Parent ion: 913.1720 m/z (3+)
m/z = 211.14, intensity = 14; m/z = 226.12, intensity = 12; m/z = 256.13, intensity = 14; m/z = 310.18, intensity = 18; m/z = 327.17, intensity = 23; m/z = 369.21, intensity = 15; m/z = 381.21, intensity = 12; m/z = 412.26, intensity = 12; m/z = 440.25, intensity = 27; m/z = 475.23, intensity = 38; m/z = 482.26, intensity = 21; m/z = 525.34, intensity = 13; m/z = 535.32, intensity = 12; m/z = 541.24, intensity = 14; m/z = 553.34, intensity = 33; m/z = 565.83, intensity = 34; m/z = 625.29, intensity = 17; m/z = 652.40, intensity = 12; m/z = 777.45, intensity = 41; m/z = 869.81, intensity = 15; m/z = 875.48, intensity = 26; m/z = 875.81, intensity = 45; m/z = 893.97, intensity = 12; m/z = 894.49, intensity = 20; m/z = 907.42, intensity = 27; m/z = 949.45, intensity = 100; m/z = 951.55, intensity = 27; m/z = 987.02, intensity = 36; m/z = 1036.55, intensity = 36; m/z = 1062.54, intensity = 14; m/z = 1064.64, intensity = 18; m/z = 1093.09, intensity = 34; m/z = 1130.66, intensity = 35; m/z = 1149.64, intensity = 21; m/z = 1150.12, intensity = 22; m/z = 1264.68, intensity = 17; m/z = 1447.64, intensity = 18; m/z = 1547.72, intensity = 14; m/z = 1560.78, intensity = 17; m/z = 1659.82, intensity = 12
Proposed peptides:
#1 LPGTALLVADLLAEDDPQKPVVTAYK 99%
PTMs: none
Molecular formula: C125H205N29O39
Calculated mass: 2736.4949 Da
Bonds covered: 15 of 25
Protein match: Amino acid/amide ABC transporter substrate-binding protein, HAAT family (Pden_4797, A1BBG4)
Position in protein: 270-295
Organism: Paracoccus denitrificans
Order not shown by the fragments: G3-T4, A9-D10, A13-D16, P17-K19, P20-V22, Y25-K26
Assigned peaks:
- 310.18: y2
- 381.21: y3
- 482.26: y4
- 777.45: y7
- 1130.66: y10
- 565.83: y10^2
- 1560.78: y14
- 893.97: y16^2
- 987.02: y18^2
- 1036.55: y19^2
- 1093.09: y20^2
- 1149.64: y21^2
- 875.48: y25^3
- 211.14: b2
- 369.21: b4
- 440.25: b5
- 553.34: b6
- 951.55: b10
- 1064.64: b11
- 535.32: b6-H2O
- 412.26: a5
- 525.34: a6
- 226.12: int. PQ
- 256.13: int. PGT
- 327.17: int. PGTA
- 875.81: y25^3 isotope

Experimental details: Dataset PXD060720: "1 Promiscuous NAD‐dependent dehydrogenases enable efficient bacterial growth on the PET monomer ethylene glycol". Organism(s): Paracoccus denitrificans SD1. Digestion of the proteins employed trypsin. Fragmentation was carried out by HCD, with Orbitrap Exploris 480 as the instrument.